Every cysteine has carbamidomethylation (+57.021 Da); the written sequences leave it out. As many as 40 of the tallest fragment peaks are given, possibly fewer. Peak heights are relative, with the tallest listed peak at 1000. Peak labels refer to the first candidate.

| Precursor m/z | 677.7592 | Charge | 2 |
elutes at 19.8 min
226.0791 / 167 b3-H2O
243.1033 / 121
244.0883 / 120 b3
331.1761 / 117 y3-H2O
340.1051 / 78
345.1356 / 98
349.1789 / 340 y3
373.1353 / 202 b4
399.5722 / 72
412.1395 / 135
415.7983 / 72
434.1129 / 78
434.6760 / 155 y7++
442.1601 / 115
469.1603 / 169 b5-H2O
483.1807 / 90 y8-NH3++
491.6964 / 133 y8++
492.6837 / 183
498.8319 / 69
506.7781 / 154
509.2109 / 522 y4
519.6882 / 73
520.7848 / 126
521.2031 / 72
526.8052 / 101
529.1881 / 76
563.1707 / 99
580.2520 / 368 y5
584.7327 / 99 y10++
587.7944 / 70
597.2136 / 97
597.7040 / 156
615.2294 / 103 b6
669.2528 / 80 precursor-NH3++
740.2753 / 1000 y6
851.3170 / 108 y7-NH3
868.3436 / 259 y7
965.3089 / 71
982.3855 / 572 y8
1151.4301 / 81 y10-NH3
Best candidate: GEGENQCACSSR [secure]
Elemental formula: C48H79N19O23S2; Matched intensity: 69%; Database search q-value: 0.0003; Stretches of unproven order: G1-E2, S10-R12

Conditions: Enzymatic digestion was performed using trypsin. Instrument of acquisition: impact II.